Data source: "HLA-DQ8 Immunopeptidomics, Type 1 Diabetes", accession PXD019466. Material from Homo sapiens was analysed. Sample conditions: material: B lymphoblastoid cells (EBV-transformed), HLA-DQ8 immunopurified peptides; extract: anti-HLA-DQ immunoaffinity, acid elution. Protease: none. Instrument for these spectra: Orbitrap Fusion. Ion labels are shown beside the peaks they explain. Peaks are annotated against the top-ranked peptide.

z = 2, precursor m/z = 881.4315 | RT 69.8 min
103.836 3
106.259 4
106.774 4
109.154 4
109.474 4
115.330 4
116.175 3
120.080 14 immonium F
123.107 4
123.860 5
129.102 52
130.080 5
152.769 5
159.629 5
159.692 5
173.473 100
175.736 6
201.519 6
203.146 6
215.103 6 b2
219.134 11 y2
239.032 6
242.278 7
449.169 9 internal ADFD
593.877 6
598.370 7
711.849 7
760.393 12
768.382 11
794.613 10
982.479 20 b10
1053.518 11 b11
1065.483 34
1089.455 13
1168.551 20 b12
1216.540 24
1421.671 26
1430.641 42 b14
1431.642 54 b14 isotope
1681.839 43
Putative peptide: DVKPSPSAAEADFDIVT
Estimated confidence: high, 90%
Next best: nothing close
Monoisotopic mass: 1760.8469 Da | Mass error: +0.9 ppm | Cleavages seen: 6 of 16 | From protein: Tax1-binding protein 1 (TAX1BP1, Q86VP1) | Taxon: Homo sapiens | Measured neutral mass: 1760.848 Da